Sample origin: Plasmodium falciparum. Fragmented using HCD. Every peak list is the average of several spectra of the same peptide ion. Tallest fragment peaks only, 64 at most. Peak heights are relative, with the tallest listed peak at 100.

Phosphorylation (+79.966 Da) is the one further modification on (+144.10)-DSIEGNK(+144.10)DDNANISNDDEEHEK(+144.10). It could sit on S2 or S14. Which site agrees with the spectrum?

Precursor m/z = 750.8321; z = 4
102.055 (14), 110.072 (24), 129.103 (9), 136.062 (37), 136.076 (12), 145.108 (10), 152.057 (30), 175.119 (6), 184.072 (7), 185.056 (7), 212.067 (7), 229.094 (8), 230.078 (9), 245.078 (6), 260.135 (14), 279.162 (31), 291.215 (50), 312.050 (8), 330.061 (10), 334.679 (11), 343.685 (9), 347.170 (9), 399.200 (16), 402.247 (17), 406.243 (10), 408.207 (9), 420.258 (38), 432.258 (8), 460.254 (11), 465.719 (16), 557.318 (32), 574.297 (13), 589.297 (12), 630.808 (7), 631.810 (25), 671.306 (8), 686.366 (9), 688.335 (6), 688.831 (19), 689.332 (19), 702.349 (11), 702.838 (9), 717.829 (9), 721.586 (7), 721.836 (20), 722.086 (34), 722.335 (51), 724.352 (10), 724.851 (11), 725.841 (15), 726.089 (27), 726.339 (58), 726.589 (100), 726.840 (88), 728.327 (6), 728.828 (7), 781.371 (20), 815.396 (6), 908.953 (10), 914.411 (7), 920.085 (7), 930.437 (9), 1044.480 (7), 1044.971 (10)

b9++ at 631.810, b10++ at 688.831 and b12++ at 781.371 can be explained by S14 but not by S2. Site assignment: S14 ((+144.10)-DSIEGNK(+144.10)DDNANIS(+79.97)NDDEEHEK(+144.10)).

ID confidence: secure
Ion assignments:
ion	m/z
imm. E	102.055
imm. H	110.072
cleaved tag	145.108
internal DN	230.078
internal DE	245.078
b1	260.135
y3++	279.162
y1	291.215
y4-H2O++	334.679
y4++	343.685
b2	347.170
y5-H2O++	399.200
y2-H2O	402.247
y5++	408.207
y2	420.258
a3	432.258
b3	460.254
y6++	465.719
y3	557.318
b8++	574.297
b4	589.297
b9++	631.810
y10-H3PO4++	671.306
y4	686.366
b10++	688.831
b10++ iso1	689.332
b11++	724.352
b11++ iso1	724.851
precursor-H3PO4++++	726.339
precursor-H3PO4++++ iso1	726.589
precursor-H3PO4++++ iso2	726.840
y11-H3PO4++	728.327
y11-H3PO4++ iso1	728.828
b12++	781.371
y5	815.396
y6	930.437
b17-H3PO4++	1044.480
b17-H3PO4++ iso1	1044.971